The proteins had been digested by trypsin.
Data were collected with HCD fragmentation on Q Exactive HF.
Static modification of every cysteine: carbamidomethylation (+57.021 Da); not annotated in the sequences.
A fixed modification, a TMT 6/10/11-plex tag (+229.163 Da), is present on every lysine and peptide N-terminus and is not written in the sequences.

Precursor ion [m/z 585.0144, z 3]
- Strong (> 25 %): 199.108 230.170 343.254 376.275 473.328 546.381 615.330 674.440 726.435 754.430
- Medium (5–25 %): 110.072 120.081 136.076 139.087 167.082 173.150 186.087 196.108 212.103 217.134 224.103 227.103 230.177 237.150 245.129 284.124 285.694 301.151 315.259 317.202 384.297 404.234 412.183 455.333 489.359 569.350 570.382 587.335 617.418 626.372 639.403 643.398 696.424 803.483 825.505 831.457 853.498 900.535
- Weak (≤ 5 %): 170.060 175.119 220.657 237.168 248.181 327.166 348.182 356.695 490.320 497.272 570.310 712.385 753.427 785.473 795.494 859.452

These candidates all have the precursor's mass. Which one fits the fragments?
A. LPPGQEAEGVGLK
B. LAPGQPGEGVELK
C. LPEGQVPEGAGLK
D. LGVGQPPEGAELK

Candidate C.

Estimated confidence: 99%
Matched peaks: 376.28 -> y1, 489.36 -> y2, 546.38 -> y3, 617.42 -> y4, 674.44 -> y5, 803.48 -> y6, 900.54 -> y7, 343.25 -> b1, 569.35 -> b3, 626.37 -> b4, 754.43 -> b5, 853.50 -> b6, 785.47 -> y6-H2O, 315.26 -> a1, 726.44 -> a5, 825.51 -> a6, 186.09 -> internal GAG, 284.12 -> internal PEG, 412.18 -> internal PEGQ, 230.17 -> tag ion